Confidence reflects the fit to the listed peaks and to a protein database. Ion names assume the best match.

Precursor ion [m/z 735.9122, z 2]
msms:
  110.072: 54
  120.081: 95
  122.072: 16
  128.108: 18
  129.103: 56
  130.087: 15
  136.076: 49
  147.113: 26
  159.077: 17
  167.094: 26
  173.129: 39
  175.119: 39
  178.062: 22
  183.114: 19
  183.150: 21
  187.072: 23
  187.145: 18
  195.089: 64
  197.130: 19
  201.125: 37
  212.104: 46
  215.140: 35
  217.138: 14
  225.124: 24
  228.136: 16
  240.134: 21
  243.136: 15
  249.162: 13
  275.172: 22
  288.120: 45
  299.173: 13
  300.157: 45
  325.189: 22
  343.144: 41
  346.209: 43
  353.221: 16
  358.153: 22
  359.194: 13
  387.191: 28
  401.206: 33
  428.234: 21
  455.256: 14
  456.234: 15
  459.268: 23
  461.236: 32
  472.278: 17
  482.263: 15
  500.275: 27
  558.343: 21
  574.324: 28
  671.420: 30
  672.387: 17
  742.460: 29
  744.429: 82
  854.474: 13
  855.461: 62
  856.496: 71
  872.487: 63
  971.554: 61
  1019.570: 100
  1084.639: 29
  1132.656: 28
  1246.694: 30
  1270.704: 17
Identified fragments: 147.113 -> y1; 275.172 -> y3; 346.209 -> y4; 461.236 -> y5; 574.324 -> y6; 744.429 -> y8; 872.487 -> y9; 971.554 -> y10; 1084.639 -> y11; 1270.704 -> y13; 201.125 -> b2; 387.191 -> b4; 500.275 -> b5; 129.103 -> y1-H2O; 130.087 -> y1-NH3; 854.474 -> y9-H2O; 855.461 -> y9-NH3; 428.234 -> y9-NH3++; 183.114 -> b2-H2O; 240.134 -> b3-H2O; 482.263 -> b5-H2O; 173.129 -> a2; 359.194 -> a4; 472.278 -> a5; 288.120 -> internal TGE; 299.173 -> internal QGI; 300.157 -> internal GEL; 401.206 -> internal TGEL
Proposed peptide: VTGELVQGILDAGAK - confident, 99%
PTMs: none | Chemical formula: C64H111N17O22 | Mass error: +0.6 ppm | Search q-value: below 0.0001 | Measured neutral mass: 1469.810 Da | Order not shown by the fragments: V1-T2, G3-E4, G8-I9, G13-A14

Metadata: Cleavage enzyme: trypsin. The peptide ions were fragmented by HCD.